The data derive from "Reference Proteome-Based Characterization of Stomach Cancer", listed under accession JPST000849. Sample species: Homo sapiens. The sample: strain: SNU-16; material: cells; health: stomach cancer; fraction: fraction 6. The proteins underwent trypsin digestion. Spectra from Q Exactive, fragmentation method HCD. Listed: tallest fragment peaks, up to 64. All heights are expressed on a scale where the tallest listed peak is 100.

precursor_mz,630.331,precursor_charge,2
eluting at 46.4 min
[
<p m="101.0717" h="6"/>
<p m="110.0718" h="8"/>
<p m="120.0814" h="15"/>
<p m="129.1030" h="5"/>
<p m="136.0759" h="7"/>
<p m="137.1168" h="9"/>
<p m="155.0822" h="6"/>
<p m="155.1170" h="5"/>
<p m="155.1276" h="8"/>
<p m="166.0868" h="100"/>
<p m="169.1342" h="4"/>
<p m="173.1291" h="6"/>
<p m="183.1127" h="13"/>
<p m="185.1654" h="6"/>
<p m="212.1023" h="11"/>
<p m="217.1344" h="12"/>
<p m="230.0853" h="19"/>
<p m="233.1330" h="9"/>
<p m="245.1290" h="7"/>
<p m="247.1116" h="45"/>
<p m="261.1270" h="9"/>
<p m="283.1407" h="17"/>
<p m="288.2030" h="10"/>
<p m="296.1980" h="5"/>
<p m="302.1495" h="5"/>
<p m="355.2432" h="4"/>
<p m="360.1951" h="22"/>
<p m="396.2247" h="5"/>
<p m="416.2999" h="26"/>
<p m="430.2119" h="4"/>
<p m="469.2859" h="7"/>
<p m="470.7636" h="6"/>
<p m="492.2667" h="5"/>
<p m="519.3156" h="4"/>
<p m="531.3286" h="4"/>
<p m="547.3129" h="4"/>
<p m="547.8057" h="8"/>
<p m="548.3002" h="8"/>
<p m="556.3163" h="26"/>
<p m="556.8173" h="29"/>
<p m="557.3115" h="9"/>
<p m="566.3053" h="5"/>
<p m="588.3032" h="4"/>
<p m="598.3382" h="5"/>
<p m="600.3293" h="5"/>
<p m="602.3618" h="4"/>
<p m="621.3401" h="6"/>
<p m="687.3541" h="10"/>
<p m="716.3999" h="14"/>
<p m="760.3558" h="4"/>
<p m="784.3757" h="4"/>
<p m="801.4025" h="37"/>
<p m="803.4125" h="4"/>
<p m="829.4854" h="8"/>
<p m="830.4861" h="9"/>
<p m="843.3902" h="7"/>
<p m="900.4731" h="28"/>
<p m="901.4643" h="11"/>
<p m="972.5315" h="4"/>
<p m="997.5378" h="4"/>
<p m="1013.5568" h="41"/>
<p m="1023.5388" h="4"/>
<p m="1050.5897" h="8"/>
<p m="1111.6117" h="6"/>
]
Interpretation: VM[+15.9949]LVNSMNTVK[+8.0142] [90%]
PTMs: oxidation on M2 and a heavy SILAC label on K11 | Molecular formula: C46[13C]6H94N12[15N]2O17S2 | Theoretical neutral mass: 1258.6505 Da | Intensity explained: 32% | Source protein: Vinculin (VCL, P18206) | Stretches of unproven order: V1-M2, T9-V10
Identified fragments: 155.13 (y1), 355.24 (y3), 469.29 (y4), 600.33 (y5), 687.35 (y6), 801.40 (y7), 900.47 (y8), 1013.56 (y9), 247.11 (b2), 360.20 (b3), 137.12 (y1-18), 784.38 (y7-17), 183.11 (b2-64), 296.20 (b3-64), 598.34 (parent-64(2+))